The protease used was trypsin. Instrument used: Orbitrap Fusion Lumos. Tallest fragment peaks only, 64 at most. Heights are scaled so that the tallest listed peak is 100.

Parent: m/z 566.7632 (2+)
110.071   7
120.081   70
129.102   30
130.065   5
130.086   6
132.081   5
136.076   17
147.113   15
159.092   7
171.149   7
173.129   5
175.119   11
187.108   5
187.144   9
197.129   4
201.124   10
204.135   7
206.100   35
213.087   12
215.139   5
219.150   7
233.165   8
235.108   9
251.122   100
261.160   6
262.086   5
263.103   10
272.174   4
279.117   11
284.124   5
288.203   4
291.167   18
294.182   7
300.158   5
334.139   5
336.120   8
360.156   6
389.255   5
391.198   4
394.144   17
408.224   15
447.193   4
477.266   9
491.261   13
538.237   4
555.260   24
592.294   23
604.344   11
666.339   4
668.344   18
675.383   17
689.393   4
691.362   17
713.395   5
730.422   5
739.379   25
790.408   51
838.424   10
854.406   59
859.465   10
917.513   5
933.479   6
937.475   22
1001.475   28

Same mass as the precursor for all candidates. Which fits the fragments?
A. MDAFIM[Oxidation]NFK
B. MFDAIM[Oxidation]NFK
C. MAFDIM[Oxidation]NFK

Best fit: B
Series b and y, matched ions: 6 for A, 10 for B and 6 for C.

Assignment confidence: 99%
Assignments: Imm-F at 120.081 | y1-H2O at 129.102 | y1-NH3 at 130.086 | y1 at 147.113 | int FD-CO at 235.108 | a2 at 251.122 | int M[Oxidation]N at 262.086 | int FD at 263.103 | b2 at 279.117 | y2 at 294.182 | int DAI at 300.158 | int FDA at 334.139 | y3-NH3 at 391.198 | b3 at 394.144 | y3 at 408.224 | int DAIM[Oxidation] at 447.193 | y4-CH4SO at 491.261 | y4-NH3 at 538.237 | y4 at 555.260 | y5-CH4SO at 604.344 | y5 at 668.344 | y6-CH4SO at 675.383 | y6 at 739.379 | y7-CH4SO at 790.408 | y7 at 854.406 | y8-CH4SO at 937.475 | y8 at 1001.475